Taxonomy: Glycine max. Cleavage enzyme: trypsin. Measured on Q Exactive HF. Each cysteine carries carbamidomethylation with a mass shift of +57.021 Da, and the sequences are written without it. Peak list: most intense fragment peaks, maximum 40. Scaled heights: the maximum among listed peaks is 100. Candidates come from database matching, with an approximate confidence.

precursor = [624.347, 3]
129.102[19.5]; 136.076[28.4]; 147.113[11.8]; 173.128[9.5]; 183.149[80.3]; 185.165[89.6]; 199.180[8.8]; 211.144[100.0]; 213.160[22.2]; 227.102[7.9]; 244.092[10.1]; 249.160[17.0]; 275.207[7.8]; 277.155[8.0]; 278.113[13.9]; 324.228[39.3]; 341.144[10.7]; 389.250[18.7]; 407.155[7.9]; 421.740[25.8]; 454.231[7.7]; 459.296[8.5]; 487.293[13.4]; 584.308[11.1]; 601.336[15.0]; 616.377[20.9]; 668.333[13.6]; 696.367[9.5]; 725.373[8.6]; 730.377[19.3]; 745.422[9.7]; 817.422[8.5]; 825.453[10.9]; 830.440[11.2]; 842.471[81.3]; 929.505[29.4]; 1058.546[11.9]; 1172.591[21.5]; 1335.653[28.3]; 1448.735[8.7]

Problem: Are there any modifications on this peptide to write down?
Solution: No, there is none to report.

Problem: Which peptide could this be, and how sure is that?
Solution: VIPLIYNESPENLNKK
Confidence in the match: 99%

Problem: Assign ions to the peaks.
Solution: 147.113 y1, 275.207 y2, 389.250 y3, 616.377 y5, 745.422 y6, 842.471 y7, 421.740 y7 2+, 929.505 y8, 1058.546 y9, 1172.591 y10, 1335.653 y11, 668.333 y11 2+, 1448.735 y12, 213.160 b2, 129.102 y1-H2O, 825.453 y7-NH3, 185.165 a2, 183.149 internal IP-CO, 211.144 internal IP, 227.102 internal PE, 244.092 internal NE, 249.160 internal IY-CO, 277.155 internal IY, 278.113 internal YN, 324.228 internal IPL, 341.144 internal PEN, 407.155 internal YNE, 454.231 internal PENL, 487.293 internal PLIY, 601.336 internal PLIYN, 696.367 internal PENLNK, 730.377 internal PLIYNE, 136.076 imm(Y)

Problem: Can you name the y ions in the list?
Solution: y1, y2, y3, y5, y6, y7, y8, y9, y10, y11 and y12.

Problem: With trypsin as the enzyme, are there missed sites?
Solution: 1 altogether: after K15.